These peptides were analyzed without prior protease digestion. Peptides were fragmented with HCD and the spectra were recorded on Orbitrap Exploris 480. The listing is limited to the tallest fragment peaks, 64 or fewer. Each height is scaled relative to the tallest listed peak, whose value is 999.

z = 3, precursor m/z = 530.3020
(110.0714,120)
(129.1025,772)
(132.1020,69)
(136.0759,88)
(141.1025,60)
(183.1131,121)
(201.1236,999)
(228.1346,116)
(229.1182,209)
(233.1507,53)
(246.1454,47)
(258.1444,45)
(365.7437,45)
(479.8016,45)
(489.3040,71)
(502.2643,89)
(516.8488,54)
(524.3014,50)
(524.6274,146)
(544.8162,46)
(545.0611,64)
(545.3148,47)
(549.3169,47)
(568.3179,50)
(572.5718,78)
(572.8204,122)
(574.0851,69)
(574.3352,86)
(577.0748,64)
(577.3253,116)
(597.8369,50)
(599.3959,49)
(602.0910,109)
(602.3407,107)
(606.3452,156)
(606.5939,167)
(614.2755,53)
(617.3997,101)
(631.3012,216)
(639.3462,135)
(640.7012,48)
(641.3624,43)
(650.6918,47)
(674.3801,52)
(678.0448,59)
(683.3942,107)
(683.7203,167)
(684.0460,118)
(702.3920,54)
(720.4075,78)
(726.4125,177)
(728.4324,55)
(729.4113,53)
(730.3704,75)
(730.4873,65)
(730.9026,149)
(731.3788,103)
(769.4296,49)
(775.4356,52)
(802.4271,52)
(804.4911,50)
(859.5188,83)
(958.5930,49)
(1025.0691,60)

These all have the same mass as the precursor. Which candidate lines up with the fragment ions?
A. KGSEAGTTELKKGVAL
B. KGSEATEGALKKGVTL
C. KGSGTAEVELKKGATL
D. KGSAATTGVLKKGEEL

The peptide is KGSGTAEVELKKGATL (C). A count of matched b and y ions gives 7 for A, 5 for B, 15 for C and 4 for D.

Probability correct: 99%
Peaks accounted for:
m/z 132.1020: y1
m/z 233.1507: y2
m/z 365.7437: y7^2
m/z 479.8016: y9^2
m/z 489.3040: y5
m/z 502.2643: b6
m/z 524.3014: precursor-H2O^3
m/z 524.6274: precursor-NH3^3
m/z 599.3959: y6-H2O
m/z 606.3452: b12-NH3^2
m/z 614.2755: b7-NH3
m/z 617.3997: y6
m/z 631.3012: b7
m/z 702.3920: y14^2
m/z 720.4075: b15-H2O^2
m/z 729.4113: b15^2
m/z 730.3704: b8
m/z 730.4873: y7
m/z 730.9026: y15^2
m/z 859.5188: y8
m/z 958.5930: y9